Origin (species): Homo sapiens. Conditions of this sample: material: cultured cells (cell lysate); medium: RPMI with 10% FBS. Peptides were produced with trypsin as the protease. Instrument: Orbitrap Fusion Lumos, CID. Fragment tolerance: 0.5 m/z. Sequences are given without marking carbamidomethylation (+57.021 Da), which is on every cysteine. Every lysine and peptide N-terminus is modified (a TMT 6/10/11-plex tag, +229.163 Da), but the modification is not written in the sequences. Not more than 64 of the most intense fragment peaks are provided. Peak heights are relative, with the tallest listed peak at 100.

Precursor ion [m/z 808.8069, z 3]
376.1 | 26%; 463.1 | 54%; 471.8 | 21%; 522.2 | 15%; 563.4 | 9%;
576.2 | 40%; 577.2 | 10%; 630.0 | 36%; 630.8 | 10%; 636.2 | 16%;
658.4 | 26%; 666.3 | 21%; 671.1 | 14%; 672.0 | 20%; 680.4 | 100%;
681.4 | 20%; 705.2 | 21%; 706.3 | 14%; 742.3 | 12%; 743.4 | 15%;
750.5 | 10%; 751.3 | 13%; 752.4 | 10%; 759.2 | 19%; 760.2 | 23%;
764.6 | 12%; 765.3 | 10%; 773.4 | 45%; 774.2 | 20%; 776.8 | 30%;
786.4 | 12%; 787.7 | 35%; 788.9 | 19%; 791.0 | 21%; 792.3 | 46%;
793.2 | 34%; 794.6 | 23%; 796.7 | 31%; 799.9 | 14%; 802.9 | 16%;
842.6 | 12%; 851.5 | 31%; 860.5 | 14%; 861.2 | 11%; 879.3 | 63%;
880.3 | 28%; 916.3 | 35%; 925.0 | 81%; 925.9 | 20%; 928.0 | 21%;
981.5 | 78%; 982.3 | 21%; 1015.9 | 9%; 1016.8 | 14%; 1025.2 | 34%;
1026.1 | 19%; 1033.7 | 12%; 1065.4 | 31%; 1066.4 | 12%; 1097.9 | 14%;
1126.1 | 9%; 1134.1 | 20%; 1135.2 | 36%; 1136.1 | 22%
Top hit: EKILTTNTWSSELSK, 0.99
Modified residues: only the fixed ones | Calculated mass: 2423.3880 Da | Error: +4.5 ppm | Explained intensity: 53% | Bond coverage: 11 of 14 | Protein match: UDP-glucose 6-dehydrogenase (UGDH, O60701) | Protein positions: 206-220 | Taxon: Homo sapiens | Neutral mass: 2423.399 Da | Stretches of unproven order: K2-L4, T6-N7
Assignments:
| m/z | ion |
|---|---|
| 376.1 | y1 |
| 463.1 | y2 |
| 576.2 | y3 |
| 705.2 | y4 |
| 792.3 | y5 |
| 879.3 | y6 |
| 1065.4 | y7 |
| 742.3 | y11^2+ |
| 1033.7 | y14^2+ |
| 471.8 | b4^2+ |
| 522.2 | b5^2+ |
| 630.0 | b7^2+ |
| 680.4 | b8^2+ |
| 773.4 | b9^2+ |
| 860.5 | b11^2+ |
| 925.0 | b12^2+ |
| 981.5 | b13^2+ |
| 1025.2 | b14^2+ |
| 851.5 | b11-H2O^2+ |
| 1015.9 | b14-H2O^2+ |
| 802.9 | parent-H2O^3+ |
| 577.2 | y3 iso1 |
| 880.3 | y6 iso1 |
| 1066.4 | y7 iso1 |